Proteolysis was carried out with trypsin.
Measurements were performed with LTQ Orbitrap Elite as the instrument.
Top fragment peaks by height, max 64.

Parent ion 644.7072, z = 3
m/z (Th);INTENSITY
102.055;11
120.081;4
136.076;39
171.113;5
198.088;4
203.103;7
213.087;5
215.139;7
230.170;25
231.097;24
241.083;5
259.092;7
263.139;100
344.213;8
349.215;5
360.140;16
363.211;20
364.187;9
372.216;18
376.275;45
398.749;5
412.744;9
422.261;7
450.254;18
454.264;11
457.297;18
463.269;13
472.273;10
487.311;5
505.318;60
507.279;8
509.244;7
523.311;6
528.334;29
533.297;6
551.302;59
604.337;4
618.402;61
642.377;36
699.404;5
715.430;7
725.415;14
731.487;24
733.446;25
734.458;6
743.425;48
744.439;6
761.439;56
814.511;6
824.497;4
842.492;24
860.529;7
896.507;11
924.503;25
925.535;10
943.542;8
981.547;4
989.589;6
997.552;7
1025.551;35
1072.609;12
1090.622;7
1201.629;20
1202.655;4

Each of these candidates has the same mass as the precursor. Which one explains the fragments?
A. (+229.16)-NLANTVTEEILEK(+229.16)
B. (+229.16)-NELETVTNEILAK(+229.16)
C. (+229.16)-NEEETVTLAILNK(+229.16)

Answer: A

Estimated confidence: 99%
Fragment ions: 102.055 E immonium, 203.103 int TE-CO, 213.087 int TE-H2O, 230.170 intact tag, 231.097 int TE, 241.083 int EE-H2O, 259.092 int EE, 344.213 b1, 360.140 int TEE, 376.275 y1, 457.297 b2, 487.311 y2-H2O, 505.318 y2, 528.334 b3, 618.402 y3, 642.377 b4, 715.430 a5, 725.415 b5-H2O, 731.487 y4, 743.425 b5, 842.492 b6, 860.529 y5, 925.535 b7-H2O, 943.542 b7, 1072.609 y7-H2O, 1090.622 y7, 1201.629 b9